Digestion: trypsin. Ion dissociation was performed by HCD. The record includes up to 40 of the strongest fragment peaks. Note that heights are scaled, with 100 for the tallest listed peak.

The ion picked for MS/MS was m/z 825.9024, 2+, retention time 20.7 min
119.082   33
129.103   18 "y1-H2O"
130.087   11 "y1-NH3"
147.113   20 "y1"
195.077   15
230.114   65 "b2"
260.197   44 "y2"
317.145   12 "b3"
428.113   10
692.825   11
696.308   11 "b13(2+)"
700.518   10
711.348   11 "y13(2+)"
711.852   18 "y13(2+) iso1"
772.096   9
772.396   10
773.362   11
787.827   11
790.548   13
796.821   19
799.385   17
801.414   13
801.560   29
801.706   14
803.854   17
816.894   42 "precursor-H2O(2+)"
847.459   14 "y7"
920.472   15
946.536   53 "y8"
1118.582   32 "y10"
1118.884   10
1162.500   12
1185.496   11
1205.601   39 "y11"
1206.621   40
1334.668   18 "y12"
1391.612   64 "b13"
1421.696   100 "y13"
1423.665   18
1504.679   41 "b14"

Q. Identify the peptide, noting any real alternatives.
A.
1) TQSESGDVSRNTELK: 0.99

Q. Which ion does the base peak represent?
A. Peak at m/z 1421.696, assigned y13: the last 13 residues (SESGDVSRNTELK), charge 1+.

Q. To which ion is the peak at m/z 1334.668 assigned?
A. Identity of m/z 1334.668: y12 - the last 12 residues (ESGDVSRNTELK), charge 1+.